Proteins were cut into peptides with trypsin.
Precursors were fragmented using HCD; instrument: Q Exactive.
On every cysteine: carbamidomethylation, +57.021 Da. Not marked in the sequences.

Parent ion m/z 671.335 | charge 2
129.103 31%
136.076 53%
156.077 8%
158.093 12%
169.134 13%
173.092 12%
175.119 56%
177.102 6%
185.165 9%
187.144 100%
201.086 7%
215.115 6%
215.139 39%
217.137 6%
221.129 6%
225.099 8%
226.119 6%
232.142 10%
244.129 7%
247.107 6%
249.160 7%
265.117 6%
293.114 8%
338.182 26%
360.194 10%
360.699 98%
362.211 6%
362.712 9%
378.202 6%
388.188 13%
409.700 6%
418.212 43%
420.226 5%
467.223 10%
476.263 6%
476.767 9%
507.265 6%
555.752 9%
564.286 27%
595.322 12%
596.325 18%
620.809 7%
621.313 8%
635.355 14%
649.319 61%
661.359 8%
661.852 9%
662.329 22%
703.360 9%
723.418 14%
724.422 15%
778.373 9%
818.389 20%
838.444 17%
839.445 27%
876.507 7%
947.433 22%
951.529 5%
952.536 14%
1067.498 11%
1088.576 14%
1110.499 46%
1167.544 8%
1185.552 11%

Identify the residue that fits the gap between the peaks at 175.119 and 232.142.
The gap equals 57.023 and corresponds to glycine (G), which has a residue mass of 57.021.

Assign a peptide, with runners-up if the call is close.
TLYEDRGFQGR (0.99)

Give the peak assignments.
[(175.119, "y1"), (232.142, "y2"), (507.265, "y4"), (564.286, "y5"), (360.699, "y6²⁺"), (418.212, "y7²⁺"), (620.809, "y10²⁺"), (215.139, "b2"), (378.202, "b3"), (778.373, "b6"), (1167.544, "b10"), (158.093, "y1-NH3"), (215.115, "y2-NH3"), (703.360, "y6-NH3"), (818.389, "y7-NH3"), (409.700, "y7-NH3²⁺"), (947.433, "y8-NH3"), (555.752, "y9-NH3²⁺"), (187.144, "a2"), (662.329, "precursor-H2O²⁺"), (265.117, "int YE-CO"), (293.114, "int YE"), (136.076, "Y immonium"), (621.313, "y10²⁺ iso1")]

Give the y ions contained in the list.
y1, y2, y4, y5, y6, y7 and y10.

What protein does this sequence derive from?
Gamma-crystallin D (CRYGD, P07320), residues 5 to 15.

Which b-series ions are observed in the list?
b2, b3, b6 and b10.

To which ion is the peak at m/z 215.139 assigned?
At m/z 215.139 the ion is b2, which denotes the first 2 residues (TL), charge 1+.